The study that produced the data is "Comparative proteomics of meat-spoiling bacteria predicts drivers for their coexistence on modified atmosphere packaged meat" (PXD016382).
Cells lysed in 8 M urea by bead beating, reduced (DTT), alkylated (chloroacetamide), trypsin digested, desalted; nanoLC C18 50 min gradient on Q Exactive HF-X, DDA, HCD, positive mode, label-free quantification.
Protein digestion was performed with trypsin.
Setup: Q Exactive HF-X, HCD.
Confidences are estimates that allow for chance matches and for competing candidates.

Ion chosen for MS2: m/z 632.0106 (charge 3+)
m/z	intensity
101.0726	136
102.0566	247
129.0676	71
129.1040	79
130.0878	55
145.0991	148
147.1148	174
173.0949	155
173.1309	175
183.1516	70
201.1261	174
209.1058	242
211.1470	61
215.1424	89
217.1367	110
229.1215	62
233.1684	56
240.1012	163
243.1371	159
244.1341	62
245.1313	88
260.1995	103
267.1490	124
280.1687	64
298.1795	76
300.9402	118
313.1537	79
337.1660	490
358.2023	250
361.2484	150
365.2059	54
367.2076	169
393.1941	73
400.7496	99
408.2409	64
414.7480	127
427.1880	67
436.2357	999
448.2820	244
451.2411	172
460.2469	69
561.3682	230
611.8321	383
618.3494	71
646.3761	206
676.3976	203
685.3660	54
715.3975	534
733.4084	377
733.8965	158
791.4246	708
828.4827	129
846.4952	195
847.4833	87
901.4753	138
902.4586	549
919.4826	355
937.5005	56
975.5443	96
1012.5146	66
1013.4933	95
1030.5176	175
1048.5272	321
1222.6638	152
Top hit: AHQVPLSLEQN[Deamidated]DLSTLK, probability 0.99
Molecular formula: C82H136N22O29
Error: +13.5 ppm
Intensity explained: 79%
Bonds covered: 15 of 16
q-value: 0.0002
Protein: Phosphoketolase family protein (C122C_1576, A0A9Q3SWF7)
Residues: 314-330
Observed mass: 1893.010 Da
Assigned peaks:
147.1148	y1
260.1995	y2
361.2484	y3
448.2820	y4
561.3682	y5
676.3976	y6
791.4246	y7
919.4826	y8
460.2469	y8^2+
1048.5272	y9
209.1058	b2
337.1660	b3
436.2357	b4
267.1490	b5^2+
646.3761	b6
733.4084	b7
367.2076	b7^2+
846.4952	b8
975.5443	b9
129.1040	y1-18
130.0878	y1-17
901.4753	y8-18
902.4586	y8-17
451.2411	y8-18^2+
1030.5176	y9-18
715.3975	b7-18
358.2023	b7-18^2+
828.4827	b8-18
414.7480	b8-18^2+
408.2409	a4
173.1309	internal LS-28
183.1516	internal PL-28
201.1261	internal LS
211.1470	internal PL
215.1424	internal TL
229.1215	internal DL
243.1371	internal LE
280.1687	internal PLS-18
298.1795	internal PLS
101.0726	imm(Q)
102.0566	imm(E)